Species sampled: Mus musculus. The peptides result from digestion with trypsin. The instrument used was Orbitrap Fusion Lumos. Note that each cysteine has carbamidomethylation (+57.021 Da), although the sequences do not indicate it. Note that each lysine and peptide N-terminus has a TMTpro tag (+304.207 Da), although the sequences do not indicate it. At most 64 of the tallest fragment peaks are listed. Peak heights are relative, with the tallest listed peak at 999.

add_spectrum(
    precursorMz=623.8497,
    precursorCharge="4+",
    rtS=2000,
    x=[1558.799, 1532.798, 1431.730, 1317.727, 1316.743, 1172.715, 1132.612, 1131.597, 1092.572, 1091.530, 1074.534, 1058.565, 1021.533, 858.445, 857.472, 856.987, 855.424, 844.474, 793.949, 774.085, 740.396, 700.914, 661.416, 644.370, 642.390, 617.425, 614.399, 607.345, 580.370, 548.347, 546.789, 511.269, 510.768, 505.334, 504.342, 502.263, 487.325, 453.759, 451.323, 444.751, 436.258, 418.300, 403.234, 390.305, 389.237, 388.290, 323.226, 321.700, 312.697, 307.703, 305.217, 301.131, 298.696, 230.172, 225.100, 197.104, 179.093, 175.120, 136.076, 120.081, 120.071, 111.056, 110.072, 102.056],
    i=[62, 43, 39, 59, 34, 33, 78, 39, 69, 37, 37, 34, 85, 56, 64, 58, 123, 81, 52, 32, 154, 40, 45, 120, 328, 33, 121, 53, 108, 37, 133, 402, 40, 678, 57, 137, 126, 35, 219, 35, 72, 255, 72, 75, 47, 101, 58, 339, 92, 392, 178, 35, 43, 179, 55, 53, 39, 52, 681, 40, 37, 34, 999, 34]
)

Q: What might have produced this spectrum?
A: LSHYTDAIKDCEK
Est. probability: 99%
Other possibilities: nothing close

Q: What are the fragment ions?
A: 110.072 -> imm H; 136.076 -> imm Y; 505.334 -> b2; 511.269 -> b6 2+; 321.700 -> b3 2+; 642.390 -> b3; 418.300 -> b1; 451.323 -> y1; 305.217 -> whole tag; 740.396 -> y3; 502.263 -> b6-H2O 2+; 546.789 -> b7 2+; 487.325 -> b2-H2O; 855.424 -> y4; 614.399 -> a3; 644.370 -> y5 2+; 580.370 -> y2; 312.697 -> b3-H2O 2+; 1021.533 -> b6; 844.474 -> y9 2+; 390.305 -> a1; 403.234 -> b4 2+; 1092.572 -> b7; 225.100 -> internal SH; 197.104 -> internal SH-CO; 793.949 -> y8 2+; 700.914 -> y6 2+; 444.751 -> b5-H2O 2+; 453.759 -> b5 2+; 301.131 -> internal HY; 102.056 -> imm E

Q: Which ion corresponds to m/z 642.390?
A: The ion b3 gives the peak at m/z 642.390; it corresponds to the first 3 residues (LSH), charge 1+.

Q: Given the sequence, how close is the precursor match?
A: The theoretical value, m/z 623.8463, yields a relative error of +5.4 ppm.

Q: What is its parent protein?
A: Small glutamine-rich tetratricopeptide repeat-containing protein beta (Sgtb, Q8VD33), residues 132 to 144.

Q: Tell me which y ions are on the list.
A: y1, y2, y3, y4, y5, y6, y8 and y9.